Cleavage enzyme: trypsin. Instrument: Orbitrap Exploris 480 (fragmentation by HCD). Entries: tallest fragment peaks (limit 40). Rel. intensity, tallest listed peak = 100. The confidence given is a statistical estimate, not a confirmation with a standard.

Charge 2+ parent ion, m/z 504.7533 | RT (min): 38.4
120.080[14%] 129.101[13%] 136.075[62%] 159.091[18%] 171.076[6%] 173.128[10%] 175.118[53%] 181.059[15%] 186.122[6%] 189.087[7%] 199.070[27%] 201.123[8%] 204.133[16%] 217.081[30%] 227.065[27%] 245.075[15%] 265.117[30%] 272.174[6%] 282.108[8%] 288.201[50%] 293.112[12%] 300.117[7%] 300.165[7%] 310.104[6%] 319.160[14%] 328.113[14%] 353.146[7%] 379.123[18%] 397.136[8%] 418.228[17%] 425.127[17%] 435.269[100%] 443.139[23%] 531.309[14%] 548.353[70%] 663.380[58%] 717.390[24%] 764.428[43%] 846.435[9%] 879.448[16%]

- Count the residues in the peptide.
  Peptide length = 8 residues.

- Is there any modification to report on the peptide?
  Modifications to report: none.

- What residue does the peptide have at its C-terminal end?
  Arginine (R)

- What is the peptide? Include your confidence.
  EDTDLFLR
Conf.: 99%
Could also be: none

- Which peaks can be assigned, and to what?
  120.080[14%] [imm. F] 129.101[13%] [?] 136.075[62%] [?] 159.091[18%] [?] 171.076[6%] [?] 173.128[10%] [?] 175.118[53%] [y1] 181.059[15%] [?] 186.122[6%] [?] 189.087[7%] [?] 199.070[27%] [?] 201.123[8%] [?] 204.133[16%] [?] 217.081[30%] [a2] 227.065[27%] [b2-H2O] 245.075[15%] [b2] 265.117[30%] [?] 272.174[6%] [?] 282.108[8%] [?] 288.201[50%] [y2] 293.112[12%] [?] 300.117[7%] [?] 300.165[7%] [?] 310.104[6%] [?] 319.160[14%] [?] 328.113[14%] [b3-H2O] 353.146[7%] [?] 379.123[18%] [?] 397.136[8%] [?] 418.228[17%] [?] 425.127[17%] [?] 435.269[100%] [y3] 443.139[23%] [b4-H2O] 531.309[14%] [?] 548.353[70%] [y4] 663.380[58%] [y5] 717.390[24%] [?] 764.428[43%] [y6] 846.435[9%] [?] 879.448[16%] [y7]

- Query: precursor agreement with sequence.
  Theoretical m/z = 504.7535, thus error = -0.3 ppm.